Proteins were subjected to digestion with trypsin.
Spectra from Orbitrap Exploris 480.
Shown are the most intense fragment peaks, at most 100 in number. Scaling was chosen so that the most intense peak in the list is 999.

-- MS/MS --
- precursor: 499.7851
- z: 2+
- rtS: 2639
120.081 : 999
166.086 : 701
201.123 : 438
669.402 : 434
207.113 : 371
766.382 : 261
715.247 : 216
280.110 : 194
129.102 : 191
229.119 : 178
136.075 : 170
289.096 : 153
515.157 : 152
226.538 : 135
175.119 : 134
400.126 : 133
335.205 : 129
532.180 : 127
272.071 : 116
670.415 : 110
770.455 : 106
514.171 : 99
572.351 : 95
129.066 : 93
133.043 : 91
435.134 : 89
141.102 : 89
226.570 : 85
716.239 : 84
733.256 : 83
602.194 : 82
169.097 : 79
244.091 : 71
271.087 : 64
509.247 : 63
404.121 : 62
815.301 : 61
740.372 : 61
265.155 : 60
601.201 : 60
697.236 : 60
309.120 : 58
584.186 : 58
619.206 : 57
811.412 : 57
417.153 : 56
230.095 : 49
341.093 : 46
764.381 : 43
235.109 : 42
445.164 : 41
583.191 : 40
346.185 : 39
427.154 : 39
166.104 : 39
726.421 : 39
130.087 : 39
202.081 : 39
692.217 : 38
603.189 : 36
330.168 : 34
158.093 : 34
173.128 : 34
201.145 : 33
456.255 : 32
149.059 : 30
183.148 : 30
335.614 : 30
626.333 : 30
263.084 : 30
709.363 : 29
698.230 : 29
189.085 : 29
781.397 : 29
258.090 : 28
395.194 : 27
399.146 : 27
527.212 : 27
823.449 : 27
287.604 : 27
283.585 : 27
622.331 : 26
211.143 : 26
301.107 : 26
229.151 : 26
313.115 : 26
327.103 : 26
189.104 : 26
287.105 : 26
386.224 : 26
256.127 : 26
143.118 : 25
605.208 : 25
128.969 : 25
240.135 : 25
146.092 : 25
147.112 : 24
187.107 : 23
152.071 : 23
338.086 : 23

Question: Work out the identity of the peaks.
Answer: 175.12 -> y1+ | 572.35 -> y5+ | 669.40 -> y6+ | 335.21 -> y6++ | 770.46 -> y7+ | 229.12 -> b2+ | 330.17 -> b3+ | 158.09 -> y1-NH3+ | 201.12 -> a2+

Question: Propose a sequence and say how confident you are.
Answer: DITPAQVVR
Confidence: probable, 90%

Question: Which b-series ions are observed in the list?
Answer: b2 and b3.